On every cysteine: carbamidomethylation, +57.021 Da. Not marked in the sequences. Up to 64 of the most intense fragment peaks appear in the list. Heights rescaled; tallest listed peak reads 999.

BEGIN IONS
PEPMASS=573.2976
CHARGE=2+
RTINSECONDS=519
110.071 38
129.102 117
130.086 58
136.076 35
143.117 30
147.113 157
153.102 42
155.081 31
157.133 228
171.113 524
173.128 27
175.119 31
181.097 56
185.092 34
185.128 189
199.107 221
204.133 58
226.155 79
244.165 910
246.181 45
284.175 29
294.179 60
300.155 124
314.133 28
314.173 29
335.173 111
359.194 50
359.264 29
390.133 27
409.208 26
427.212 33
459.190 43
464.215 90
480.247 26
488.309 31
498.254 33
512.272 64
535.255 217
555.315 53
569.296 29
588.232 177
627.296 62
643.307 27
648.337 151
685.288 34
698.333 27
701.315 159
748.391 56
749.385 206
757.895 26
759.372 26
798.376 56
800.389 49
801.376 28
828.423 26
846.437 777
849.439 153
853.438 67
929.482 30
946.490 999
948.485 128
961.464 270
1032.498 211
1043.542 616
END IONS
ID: IADPTLAEMGK
Posterior probability: 99%
PTMs: none; Formula: C49H84N12O17S; Monoisotopic mass: 1144.5798 Da; Error: +0.7 ppm; Bond coverage: 10 of 10; Measured neutral mass: 1144.581 Da; Order not fixed by the main ion series: none
Labelled peaks: 147.11 -> y1 | 204.13 -> y2 | 335.17 -> y3 | 464.22 -> y4 | 535.26 -> y5 | 648.34 -> y6 | 749.39 -> y7 | 846.44 -> y8 | 961.46 -> y9 | 1032.50 -> y10 | 185.13 -> b2 | 300.16 -> b3 | 498.25 -> b5 | 129.10 -> y1-H2O | 130.09 -> y1-NH3 | 828.42 -> y8-H2O | 480.25 -> b5-H2O | 157.13 -> a2 | 314.13 -> int. DPT | 314.17 -> int. LAE | 512.27 -> int. PTLAE | 643.31 -> int. PTLAEM

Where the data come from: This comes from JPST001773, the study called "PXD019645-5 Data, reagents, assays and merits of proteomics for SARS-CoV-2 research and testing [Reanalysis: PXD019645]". Digestion enzyme: trypsin. What were the spectra measured on? Orbitrap Fusion Lumos.